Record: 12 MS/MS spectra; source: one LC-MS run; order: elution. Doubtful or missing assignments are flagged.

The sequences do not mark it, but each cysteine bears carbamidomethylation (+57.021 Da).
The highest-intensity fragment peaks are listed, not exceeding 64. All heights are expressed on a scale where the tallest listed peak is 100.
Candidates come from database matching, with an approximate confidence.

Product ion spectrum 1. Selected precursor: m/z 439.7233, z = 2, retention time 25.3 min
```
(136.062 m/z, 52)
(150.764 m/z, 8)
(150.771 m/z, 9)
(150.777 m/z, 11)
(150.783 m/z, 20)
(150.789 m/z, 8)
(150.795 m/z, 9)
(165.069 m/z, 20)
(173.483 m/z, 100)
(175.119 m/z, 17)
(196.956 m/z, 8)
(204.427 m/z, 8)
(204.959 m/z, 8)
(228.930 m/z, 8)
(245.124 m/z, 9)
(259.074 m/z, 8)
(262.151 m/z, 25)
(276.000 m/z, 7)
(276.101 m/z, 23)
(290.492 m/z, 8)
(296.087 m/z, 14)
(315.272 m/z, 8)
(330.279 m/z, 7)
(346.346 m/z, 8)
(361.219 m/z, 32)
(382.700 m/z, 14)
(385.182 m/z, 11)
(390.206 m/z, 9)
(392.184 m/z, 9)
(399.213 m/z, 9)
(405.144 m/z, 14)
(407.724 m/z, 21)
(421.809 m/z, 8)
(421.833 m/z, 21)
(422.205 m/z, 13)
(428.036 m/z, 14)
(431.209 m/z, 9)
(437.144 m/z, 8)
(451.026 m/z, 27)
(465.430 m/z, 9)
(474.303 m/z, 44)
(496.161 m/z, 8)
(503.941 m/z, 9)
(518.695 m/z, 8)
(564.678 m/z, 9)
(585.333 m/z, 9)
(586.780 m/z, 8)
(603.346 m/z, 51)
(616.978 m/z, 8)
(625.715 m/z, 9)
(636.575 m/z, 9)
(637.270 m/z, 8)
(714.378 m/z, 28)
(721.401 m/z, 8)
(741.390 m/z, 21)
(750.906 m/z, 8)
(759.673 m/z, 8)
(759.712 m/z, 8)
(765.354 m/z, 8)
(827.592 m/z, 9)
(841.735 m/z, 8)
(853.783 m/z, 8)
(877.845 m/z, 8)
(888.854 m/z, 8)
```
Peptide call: M[+15.9949]QELVSR
Probability: 99%
Matched intensity: 31%
Precursor neutral mass: 877.432 Da
What each peak is: 175.119 -> y1 +R; 262.151 -> y2 +S; 361.219 -> y3 +V; 474.303 -> y4 +L; 603.346 -> y5 +E; 276.101 -> b2 +M[+15.9949]Q; 405.144 -> b3 +E; 245.124 -> y2-17; 585.333 -> y5-18; 714.378 -> y6-17; 259.074 -> b2-17; 407.724 -> precursor-64^2; 431.209 -> precursor-17^2

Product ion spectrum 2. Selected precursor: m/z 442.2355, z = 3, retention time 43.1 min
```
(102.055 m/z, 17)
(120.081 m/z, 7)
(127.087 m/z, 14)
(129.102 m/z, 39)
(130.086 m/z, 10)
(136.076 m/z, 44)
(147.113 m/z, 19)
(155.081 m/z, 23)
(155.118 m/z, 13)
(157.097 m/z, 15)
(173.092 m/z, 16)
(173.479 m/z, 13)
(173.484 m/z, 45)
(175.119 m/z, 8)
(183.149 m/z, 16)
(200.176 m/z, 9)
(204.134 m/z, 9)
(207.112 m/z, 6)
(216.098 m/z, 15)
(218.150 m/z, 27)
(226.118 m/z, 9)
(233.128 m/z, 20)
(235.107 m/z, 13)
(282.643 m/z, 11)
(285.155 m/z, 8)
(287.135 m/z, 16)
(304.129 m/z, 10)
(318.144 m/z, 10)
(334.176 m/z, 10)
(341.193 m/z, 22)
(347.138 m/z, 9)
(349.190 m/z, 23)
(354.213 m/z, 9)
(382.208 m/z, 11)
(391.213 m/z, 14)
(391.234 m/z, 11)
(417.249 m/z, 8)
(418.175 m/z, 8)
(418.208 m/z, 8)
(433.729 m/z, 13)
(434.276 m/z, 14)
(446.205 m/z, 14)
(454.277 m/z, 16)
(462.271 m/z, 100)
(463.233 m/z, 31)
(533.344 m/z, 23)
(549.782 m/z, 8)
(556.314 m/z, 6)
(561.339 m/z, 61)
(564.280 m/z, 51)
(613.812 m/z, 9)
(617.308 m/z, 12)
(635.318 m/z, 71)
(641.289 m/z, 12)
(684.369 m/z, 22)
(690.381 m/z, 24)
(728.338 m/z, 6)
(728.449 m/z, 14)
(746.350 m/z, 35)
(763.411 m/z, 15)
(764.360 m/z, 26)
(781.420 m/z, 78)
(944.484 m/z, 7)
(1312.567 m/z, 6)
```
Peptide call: KVYAVEATNMAK
Probability: 99%
Matched intensity: 62%
Precursor neutral mass: 1323.685 Da
What each peak is: 147.113 -> y1 +K; 218.150 -> y2 +A; 349.190 -> y3 +M; 463.233 -> y4 +N; 564.280 -> y5 +T; 282.643 -> y5^2; 635.318 -> y6 +A; 764.360 -> y7 +E; 391.234 -> b3 +KVY; 462.271 -> b4 +A; 561.339 -> b5 +V; 690.381 -> b6 +E; 129.102 -> y1-18; 130.086 -> y1-17; 446.205 -> y4-17; 617.308 -> y6-18; 746.350 -> y7-18; 200.176 -> a2; 434.276 -> a4; 533.344 -> a5; 155.081 -> int AT-18; 173.092 -> int AT; 207.112 -> int YA-28; 216.098 -> int TN; 235.107 -> int YA; 287.135 -> int ATN; 334.176 -> int VYA; 347.138 -> int TNM; 418.175 -> int ATNM; 102.055 -> imm E; 136.076 -> imm Y
Likely interfering peptide: VGAGPYPTEIHGK, 3+, precursor 442.57. Ions: 157.097 -> b2; 204.134 -> y2; 285.155 -> b4; 341.193 -> y3; 382.208 -> b5; 454.277 -> y4; 684.369 -> y6; 781.420 -> y7; 944.484 -> y8

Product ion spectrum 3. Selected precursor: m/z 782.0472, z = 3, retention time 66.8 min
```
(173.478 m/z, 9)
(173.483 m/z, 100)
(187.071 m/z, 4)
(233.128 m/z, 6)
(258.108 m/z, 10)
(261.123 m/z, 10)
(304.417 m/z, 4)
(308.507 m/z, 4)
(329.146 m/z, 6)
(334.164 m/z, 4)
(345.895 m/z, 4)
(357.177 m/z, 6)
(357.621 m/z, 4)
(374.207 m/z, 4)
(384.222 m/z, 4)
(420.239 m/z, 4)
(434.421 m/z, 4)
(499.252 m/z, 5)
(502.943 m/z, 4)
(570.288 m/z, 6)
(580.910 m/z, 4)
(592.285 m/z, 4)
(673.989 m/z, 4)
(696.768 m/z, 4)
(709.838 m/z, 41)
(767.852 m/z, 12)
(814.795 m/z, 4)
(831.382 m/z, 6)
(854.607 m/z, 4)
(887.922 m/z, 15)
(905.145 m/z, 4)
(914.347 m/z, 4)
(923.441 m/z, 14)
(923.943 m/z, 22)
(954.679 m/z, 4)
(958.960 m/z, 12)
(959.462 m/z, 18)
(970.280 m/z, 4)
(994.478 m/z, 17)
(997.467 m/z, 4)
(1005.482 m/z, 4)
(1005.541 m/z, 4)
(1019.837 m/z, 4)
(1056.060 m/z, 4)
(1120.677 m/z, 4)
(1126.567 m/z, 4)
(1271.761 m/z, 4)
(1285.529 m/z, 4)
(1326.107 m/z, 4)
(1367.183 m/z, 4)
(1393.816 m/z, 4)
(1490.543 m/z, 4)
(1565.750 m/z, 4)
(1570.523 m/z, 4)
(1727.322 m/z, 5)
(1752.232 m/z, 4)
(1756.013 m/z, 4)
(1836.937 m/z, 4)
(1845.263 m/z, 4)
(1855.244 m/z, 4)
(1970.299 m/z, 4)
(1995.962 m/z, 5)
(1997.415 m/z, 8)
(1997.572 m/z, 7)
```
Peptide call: ADAVAAALQDPSATSDRTEMPAR
Probability: 90%
Matched intensity: 36%
Precursor neutral mass: 2343.120 Da
What each peak is: 709.838 -> y13^2; 831.382 -> y15^2 +QD; 887.922 -> y16^2 +L; 923.441 -> y17^2 +A; 958.960 -> y18^2 +A; 994.478 -> y19^2 +A; 187.071 -> b2 +AD; 258.108 -> b3 +A; 357.177 -> b4 +V; 499.252 -> b6 +AA; 570.288 -> b7 +A; 384.222 -> int AALQ; 923.943 -> y17^2 13C; 959.462 -> y18^2 13C

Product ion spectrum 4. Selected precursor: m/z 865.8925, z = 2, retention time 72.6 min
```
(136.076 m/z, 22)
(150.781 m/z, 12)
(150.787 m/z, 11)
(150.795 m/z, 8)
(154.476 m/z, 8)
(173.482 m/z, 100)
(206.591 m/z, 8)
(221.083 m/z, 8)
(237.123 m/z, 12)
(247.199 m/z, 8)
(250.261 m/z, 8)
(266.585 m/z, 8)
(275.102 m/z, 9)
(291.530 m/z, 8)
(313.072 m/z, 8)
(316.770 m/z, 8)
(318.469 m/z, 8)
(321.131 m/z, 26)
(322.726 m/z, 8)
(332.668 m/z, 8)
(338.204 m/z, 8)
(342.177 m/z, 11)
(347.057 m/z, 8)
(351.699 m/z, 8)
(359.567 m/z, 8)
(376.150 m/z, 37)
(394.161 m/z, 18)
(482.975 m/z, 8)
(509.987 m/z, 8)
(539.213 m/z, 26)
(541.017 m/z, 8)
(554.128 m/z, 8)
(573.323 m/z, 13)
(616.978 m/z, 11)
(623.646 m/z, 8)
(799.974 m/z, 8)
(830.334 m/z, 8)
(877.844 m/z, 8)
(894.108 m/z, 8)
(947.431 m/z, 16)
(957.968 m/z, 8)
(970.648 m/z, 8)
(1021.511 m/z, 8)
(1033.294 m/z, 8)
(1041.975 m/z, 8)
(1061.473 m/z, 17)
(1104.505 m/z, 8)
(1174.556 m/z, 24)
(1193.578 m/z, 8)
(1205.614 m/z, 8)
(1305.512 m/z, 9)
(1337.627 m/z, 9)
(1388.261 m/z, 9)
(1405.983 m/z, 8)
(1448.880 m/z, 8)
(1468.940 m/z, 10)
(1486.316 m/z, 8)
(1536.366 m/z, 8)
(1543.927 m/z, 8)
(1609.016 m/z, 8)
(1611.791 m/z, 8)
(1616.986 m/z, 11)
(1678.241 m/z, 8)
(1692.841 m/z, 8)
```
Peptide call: [+42.0106]-SYTYLNDDGSPETVK
Probability: 90%
Matched intensity: 25%
Precursor neutral mass: 1729.770 Da
What each peak is: 573.323 -> y5; 947.431 -> y9; 1061.473 -> y10 +N; 1174.556 -> y11 +L; 1337.627 -> y12 +Y; 394.161 -> b3 +[+42.0106]-SYT; 275.102 -> b2-18; 376.150 -> b3-18; 539.213 -> b4-18; 136.076 -> imm Y

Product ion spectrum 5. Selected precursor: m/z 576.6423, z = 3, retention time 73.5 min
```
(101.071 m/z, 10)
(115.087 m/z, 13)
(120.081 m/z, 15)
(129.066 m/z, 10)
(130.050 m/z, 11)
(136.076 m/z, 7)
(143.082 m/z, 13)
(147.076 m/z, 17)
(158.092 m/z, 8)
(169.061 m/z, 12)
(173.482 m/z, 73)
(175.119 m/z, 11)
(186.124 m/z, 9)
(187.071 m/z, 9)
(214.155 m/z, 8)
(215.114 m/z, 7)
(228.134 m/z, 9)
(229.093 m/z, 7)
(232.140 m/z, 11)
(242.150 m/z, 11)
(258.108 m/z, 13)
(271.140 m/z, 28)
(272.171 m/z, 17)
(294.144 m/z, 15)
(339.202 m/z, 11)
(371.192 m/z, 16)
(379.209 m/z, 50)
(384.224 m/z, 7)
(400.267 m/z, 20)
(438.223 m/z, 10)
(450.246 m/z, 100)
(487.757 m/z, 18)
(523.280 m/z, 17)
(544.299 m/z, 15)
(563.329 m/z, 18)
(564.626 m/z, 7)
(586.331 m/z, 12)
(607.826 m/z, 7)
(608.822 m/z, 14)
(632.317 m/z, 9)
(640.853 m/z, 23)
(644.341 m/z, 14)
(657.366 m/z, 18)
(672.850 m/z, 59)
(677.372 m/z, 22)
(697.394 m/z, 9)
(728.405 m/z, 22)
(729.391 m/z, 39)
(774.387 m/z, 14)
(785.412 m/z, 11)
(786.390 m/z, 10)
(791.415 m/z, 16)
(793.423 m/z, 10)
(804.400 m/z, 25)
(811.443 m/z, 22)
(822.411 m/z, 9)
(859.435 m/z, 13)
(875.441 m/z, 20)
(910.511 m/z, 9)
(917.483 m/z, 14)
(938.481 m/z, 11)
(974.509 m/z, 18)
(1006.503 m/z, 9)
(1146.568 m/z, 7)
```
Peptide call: AAQLGAEIVM[+15.9949]AAADKPR
Probability: 99%
Matched intensity: 45%
Precursor neutral mass: 1726.905 Da
What each peak is: 175.119 -> y1 +R; 272.171 -> y2 +P; 400.267 -> y3 +K; 586.331 -> y5 +AD; 657.366 -> y6 +A; 728.405 -> y7 +A; 875.441 -> y8 +M[+15.9949]; 438.223 -> y8^2; 974.509 -> y9 +V; 487.757 -> y9^2; 544.299 -> y10^2 +I; 608.822 -> y11^2 +E; 644.341 -> y12^2 +A; 672.850 -> y13^2 +G; 729.391 -> y14^2 +L; 793.423 -> y15^2 +Q; 143.082 -> b2 +AA; 271.140 -> b3 +Q; 384.224 -> b4 +L; 158.092 -> y1-17; 811.443 -> y8-64; 910.511 -> y9-64; 640.853 -> y13-64^2; 697.394 -> y14-64^2; 115.087 -> a2; 242.150 -> int LGA; 258.108 -> int GAE; 371.192 -> int LGAE; 101.071 -> imm Q
Likely interfering peptide: EGVVQHATINNLAFGR, 3+, precursor 575.97. Ions: 187.071 -> b2; 232.140 -> y2; 379.209 -> y3; 450.246 -> y4; 563.329 -> y5; 677.372 -> y6; 791.415 -> y7; 822.411 -> b8

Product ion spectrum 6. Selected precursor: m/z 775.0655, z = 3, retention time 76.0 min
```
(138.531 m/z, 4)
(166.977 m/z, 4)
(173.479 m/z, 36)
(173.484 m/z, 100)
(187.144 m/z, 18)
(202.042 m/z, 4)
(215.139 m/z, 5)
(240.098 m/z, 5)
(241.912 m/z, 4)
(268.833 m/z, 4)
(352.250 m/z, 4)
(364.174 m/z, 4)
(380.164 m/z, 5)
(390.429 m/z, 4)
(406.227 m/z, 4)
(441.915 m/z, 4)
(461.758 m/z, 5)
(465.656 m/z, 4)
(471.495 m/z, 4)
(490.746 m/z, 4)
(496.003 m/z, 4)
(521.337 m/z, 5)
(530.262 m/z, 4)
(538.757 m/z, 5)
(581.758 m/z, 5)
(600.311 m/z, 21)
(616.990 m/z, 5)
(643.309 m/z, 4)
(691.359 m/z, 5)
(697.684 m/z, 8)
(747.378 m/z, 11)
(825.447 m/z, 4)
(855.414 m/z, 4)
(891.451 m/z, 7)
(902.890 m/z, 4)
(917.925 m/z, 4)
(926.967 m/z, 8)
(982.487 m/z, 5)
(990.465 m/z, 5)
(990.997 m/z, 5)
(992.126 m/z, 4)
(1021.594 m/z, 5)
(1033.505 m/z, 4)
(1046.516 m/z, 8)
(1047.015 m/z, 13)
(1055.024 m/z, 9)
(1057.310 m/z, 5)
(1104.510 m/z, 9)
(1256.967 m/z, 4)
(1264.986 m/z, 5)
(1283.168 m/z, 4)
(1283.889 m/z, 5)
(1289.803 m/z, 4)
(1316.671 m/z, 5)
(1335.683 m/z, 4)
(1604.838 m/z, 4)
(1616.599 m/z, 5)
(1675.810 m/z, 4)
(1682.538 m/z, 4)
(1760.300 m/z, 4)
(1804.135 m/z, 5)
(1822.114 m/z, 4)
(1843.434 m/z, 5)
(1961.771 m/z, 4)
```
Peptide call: TLQQASGAHILVNQDFPEGAAR
Probability: 90%
Matched intensity: 27%
Precursor neutral mass: 2322.175 Da
What each peak is: 600.311 -> y6; 747.378 -> y7 +F; 990.465 -> y9 +QD; 1104.510 -> y10 +N; 1316.671 -> y12 +LV; 891.451 -> y17^2; 926.967 -> y18^2 +A; 990.997 -> y19^2 +Q; 1055.024 -> y20^2 +Q; 215.139 -> b2 +TL; 982.487 -> y19-17^2; 1046.516 -> y20-17^2; 187.144 -> a2; 1047.015 -> y20-17^2 13C

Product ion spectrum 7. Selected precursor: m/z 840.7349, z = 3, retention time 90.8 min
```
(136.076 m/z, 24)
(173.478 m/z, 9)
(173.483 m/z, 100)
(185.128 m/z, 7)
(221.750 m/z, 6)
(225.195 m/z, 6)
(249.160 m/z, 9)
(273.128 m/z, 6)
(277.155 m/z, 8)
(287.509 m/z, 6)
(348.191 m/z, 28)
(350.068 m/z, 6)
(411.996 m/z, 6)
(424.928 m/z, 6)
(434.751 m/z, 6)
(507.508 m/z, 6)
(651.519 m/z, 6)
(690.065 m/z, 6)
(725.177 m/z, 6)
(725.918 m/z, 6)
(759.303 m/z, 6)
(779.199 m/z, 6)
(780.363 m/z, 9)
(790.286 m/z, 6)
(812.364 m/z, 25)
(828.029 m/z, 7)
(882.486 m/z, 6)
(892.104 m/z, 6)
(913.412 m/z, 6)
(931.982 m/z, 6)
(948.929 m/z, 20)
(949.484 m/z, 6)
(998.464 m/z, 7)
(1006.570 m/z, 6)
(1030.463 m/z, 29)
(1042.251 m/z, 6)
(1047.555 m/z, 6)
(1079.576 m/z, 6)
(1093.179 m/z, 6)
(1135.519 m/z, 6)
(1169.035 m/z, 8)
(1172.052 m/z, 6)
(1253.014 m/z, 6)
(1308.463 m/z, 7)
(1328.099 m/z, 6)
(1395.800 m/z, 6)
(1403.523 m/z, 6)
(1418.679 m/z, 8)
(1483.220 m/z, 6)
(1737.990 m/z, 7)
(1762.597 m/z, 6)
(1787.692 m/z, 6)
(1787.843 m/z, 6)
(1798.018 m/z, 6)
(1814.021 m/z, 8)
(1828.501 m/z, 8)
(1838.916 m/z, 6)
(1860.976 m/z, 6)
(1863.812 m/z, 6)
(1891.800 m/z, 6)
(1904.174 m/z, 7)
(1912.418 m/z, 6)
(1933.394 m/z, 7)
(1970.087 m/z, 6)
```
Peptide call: LAYLYATTPHM[+15.9949]FSGESEVAFNR
Probability: 90%
Matched intensity: 26%
Precursor neutral mass: 2519.183 Da
What each peak is: 812.364 -> y14^2; 913.412 -> y16^2 +TT; 948.929 -> y17^2 +A; 1030.463 -> y18^2 +Y; 185.128 -> b2 +LA; 348.191 -> b3 +Y; 780.363 -> y14-64^2; 998.464 -> b18-18^2; 136.076 -> imm Y

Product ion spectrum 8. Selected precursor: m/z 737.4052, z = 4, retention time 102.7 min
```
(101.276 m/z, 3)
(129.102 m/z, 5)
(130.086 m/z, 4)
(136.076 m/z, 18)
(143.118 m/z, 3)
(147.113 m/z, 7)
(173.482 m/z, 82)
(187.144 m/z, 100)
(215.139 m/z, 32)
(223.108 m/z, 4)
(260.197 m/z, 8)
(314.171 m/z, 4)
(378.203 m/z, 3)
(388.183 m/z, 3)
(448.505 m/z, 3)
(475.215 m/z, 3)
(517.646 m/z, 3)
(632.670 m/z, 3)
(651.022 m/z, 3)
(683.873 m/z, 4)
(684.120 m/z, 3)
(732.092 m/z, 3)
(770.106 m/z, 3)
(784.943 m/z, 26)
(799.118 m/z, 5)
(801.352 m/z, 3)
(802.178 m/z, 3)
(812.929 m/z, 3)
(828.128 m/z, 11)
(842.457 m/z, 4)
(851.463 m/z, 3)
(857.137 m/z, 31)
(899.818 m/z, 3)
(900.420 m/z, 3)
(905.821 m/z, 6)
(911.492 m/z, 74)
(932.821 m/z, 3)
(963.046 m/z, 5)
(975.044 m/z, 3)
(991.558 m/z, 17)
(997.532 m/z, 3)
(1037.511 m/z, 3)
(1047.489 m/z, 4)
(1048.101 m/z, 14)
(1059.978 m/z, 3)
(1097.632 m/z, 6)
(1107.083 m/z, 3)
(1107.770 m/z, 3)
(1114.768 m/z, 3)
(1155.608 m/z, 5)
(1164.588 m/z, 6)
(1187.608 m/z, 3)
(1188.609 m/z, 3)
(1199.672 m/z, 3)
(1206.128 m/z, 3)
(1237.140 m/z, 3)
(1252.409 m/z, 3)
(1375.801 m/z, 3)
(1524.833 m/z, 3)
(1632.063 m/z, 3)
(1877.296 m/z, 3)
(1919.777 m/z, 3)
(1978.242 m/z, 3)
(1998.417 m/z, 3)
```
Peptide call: TLYSSSNVLGLKDPARPFPTGSELGVLK
Probability: 90%
Matched intensity: 65%
Precursor neutral mass: 2945.592 Da
What each peak is: 147.113 -> y1 +K; 260.197 -> y2 +L; 784.943 -> y15^2; 842.457 -> y16^2 +D; 963.046 -> y18^2 +LK; 991.558 -> y19^2 +G; 1048.101 -> y20^2 +L; 1097.632 -> y21^2 +V; 732.092 -> y21^3; 770.106 -> y22^3 +N; 799.118 -> y23^3 +S; 828.128 -> y24^3 +S; 857.137 -> y25^3 +S; 911.492 -> y26^3 +Y; 683.873 -> y26^4; 215.139 -> b2 +TL; 378.203 -> b3 +Y; 129.102 -> y1-18; 130.086 -> y1-17; 187.144 -> a2; 388.183 -> int SSNV; 136.076 -> imm Y; 684.120 -> y26^4 13C

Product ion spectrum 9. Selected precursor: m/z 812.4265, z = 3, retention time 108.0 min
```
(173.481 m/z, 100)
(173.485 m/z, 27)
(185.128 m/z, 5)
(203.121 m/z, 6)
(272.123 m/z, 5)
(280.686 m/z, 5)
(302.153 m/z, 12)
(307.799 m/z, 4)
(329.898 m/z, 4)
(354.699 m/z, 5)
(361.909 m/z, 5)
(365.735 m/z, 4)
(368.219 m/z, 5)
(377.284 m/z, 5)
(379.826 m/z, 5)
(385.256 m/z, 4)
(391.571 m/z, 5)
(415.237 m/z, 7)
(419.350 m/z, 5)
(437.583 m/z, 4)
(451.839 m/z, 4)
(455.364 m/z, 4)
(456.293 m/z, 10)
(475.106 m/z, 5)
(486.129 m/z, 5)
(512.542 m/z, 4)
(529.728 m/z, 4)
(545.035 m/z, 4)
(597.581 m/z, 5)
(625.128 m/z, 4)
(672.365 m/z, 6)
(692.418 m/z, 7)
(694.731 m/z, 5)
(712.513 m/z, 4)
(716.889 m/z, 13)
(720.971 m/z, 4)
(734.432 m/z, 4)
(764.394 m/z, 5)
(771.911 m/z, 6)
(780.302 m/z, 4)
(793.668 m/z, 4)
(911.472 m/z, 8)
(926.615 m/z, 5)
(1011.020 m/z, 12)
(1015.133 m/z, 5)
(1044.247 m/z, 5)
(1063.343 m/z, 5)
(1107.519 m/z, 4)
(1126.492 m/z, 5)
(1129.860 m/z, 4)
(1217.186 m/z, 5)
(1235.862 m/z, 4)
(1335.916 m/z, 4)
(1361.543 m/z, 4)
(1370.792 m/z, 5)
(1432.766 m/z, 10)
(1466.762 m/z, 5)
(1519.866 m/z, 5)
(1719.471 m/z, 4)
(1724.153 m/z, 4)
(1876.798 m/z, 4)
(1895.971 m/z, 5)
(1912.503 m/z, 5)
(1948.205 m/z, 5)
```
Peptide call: MVAIAQNFQPTDGAWIHVAPLR
Probability: 90%
Matched intensity: 21%
Precursor neutral mass: 2434.258 Da
What each peak is: 385.256 -> y3 +PLR; 456.293 -> y4 +A; 692.418 -> y6 +HV; 1432.766 -> y13; 716.889 -> y13^2; 911.472 -> y16^2 +NFQ; 1011.020 -> y18^2 +AQ; 302.153 -> b3 +MVA; 415.237 -> b4 +I; 771.911 -> y14-18^2; 203.121 -> a2

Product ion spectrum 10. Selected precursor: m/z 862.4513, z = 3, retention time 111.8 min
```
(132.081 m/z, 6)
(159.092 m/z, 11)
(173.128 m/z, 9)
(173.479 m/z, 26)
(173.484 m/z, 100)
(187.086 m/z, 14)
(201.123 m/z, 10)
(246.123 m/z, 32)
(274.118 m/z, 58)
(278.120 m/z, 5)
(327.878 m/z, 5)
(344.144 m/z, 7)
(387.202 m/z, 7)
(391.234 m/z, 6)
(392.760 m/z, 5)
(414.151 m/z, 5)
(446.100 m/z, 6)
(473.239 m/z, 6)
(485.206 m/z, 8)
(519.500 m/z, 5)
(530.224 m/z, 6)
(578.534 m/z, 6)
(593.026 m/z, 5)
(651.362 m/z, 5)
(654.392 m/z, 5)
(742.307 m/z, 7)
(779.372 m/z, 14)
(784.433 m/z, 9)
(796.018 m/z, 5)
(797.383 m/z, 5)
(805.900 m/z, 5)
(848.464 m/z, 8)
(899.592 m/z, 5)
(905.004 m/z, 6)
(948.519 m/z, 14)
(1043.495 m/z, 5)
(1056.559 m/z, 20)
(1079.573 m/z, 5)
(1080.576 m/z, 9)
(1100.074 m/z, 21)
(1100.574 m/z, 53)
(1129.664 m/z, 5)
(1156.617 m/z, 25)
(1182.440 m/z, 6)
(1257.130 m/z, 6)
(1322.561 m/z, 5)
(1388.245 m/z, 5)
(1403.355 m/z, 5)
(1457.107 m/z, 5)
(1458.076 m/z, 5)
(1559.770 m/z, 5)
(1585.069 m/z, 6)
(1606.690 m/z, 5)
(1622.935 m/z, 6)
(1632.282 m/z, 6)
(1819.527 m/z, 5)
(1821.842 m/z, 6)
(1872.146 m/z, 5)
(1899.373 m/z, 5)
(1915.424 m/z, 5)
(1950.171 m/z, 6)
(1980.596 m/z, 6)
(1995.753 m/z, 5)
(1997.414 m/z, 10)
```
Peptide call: SWLSSESLQSFVSQHTHSIIALK
Probability: 90%
Matched intensity: 38%
Precursor neutral mass: 2584.332 Da
What each peak is: 784.433 -> y14^2; 848.464 -> y15^2 +Q; 905.004 -> y16^2 +L; 948.519 -> y17^2 +S; 1056.559 -> y19^2 +SE; 1100.074 -> y20^2 +S; 1156.617 -> y21^2 +L; 274.118 -> b2 +SW; 387.202 -> b3 +L; 246.123 -> a2; 159.092 -> imm W; 1100.574 -> y20^2 13C

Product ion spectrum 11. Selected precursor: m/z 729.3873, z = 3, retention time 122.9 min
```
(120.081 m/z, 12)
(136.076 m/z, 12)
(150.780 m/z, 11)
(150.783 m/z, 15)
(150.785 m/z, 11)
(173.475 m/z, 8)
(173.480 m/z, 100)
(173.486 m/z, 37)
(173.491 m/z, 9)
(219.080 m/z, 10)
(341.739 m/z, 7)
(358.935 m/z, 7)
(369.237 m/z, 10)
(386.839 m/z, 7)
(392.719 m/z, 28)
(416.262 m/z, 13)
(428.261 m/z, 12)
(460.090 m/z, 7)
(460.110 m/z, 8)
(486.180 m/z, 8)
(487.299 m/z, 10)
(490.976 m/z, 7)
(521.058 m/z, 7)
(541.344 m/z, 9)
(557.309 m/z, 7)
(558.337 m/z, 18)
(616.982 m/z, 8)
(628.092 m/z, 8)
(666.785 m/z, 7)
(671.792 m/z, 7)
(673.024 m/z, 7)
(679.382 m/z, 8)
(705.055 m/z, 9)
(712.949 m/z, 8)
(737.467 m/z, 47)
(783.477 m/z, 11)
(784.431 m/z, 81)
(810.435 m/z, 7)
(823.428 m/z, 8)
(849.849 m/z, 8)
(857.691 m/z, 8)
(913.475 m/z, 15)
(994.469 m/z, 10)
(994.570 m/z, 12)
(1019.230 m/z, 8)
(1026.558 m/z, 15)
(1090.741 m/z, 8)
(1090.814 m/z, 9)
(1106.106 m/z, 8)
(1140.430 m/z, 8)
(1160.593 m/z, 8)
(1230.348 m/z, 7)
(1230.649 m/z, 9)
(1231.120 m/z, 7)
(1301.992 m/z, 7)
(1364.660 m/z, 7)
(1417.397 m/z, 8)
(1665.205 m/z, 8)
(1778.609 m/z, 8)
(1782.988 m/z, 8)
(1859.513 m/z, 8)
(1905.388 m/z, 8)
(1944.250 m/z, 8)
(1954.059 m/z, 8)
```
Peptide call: SGATGLDILQGFLEPEAAVAAR
Probability: 90%
Matched intensity: 26%
Precursor neutral mass: 2185.140 Da
What each peak is: 416.262 -> y4; 487.299 -> y5 +A; 558.337 -> y6 +A; 784.431 -> y8 +PE; 392.719 -> y8^2; 913.475 -> y9 +E; 1026.558 -> y10 +L; 1230.649 -> y12 +GF; 1160.593 -> b12; 810.435 -> b9-18; 120.081 -> imm F

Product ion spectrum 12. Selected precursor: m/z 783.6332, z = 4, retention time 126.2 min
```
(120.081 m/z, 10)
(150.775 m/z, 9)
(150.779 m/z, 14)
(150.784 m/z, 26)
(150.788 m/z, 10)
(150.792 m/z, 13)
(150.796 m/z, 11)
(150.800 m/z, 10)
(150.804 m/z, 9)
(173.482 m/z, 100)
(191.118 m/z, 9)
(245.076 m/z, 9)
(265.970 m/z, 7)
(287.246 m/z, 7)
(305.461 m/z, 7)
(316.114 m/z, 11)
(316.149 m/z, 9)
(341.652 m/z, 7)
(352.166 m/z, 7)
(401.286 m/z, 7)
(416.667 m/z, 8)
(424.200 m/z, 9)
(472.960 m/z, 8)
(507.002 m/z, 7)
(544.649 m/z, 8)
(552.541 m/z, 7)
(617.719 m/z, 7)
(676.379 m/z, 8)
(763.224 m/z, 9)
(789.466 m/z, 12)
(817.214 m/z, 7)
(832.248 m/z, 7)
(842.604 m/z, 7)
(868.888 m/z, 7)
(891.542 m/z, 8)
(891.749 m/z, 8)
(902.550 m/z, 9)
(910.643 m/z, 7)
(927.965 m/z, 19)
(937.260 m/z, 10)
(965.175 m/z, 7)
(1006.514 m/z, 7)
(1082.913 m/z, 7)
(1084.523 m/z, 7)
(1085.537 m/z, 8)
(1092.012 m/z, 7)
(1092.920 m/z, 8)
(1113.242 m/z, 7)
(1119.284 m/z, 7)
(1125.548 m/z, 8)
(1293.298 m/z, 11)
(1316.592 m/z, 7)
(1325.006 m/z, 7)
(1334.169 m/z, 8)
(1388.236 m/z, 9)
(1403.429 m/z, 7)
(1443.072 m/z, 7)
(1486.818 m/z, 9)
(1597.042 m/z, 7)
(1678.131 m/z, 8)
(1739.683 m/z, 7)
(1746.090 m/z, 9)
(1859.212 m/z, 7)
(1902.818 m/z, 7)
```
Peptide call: AFDEAISDLDSLGEDSYKDSALIM[+15.9949]QLLR
Probability: 60%
Precursor neutral mass: 3130.504 Da
What each peak is: 401.286 -> y3 +LLR; 676.379 -> y5 +M[+15.9949]Q; 789.466 -> y6 +I; 902.550 -> y7 +L; 927.965 -> y16^2; 1085.537 -> y19^2 +DSL; 1316.592 -> b13-18; 191.118 -> a2; 120.081 -> imm F

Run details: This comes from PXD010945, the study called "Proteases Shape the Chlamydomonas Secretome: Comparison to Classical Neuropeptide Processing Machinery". The sample derives from Chlamydomonas reinhardtii. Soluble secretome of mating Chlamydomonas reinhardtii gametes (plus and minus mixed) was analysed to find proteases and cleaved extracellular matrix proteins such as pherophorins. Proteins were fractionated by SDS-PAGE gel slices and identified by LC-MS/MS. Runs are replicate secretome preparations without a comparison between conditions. Sample details: material: soluble secretome of mating gametes; extract: SDS-PAGE gel slice, tryptic digest. Digestion: trypsin. Spectra were recorded on Orbitrap Fusion using HCD fragmentation.